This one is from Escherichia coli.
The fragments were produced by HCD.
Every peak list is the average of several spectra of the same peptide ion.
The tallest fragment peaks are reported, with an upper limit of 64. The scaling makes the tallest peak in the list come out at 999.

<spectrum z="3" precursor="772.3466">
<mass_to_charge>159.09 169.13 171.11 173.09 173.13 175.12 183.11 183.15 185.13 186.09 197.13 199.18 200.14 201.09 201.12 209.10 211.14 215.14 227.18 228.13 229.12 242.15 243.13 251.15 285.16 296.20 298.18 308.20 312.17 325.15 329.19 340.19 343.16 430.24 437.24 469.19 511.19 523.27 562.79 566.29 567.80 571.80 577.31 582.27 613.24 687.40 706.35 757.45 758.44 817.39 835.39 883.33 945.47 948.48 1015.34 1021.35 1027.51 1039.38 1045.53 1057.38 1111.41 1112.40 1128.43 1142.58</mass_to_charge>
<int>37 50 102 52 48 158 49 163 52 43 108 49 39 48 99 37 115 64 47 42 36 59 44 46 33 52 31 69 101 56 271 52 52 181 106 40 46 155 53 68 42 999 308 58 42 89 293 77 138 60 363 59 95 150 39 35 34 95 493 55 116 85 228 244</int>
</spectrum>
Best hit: C(cam)PHAMDICSSAPPLEEFTPGR 0.99
Mods: carbamidomethylation on C1
Share of listed intensity explained: 67%
Backbone bonds with an ion: 9 of 20
Order not shown by the fragments: C1-A11, P19-G20
Fragment ions:
mz,ion
571.80,y10²⁺
1045.53,y9
835.39,y7
577.31,y5
706.35,y6
329.19,y3
1142.58,y10
430.24,y4
183.15,int(PL-CO)
175.12,y1
523.27,y9²⁺
948.48,y8
211.14,int(PL)
437.24,int(PPLE)
312.17,y3-NH3
201.12,int(DI-CO)
308.20,int(PPL)
566.29,int(PPLEE)
215.14,int(LE-CO)
817.39,y7-H2O
562.79,y10-H2O²⁺
343.16,int(SSAP)
340.19,int(PLE)
243.13,int(LE)
209.10,int(HA)
229.12,int(DI)
1027.51,y9-H2O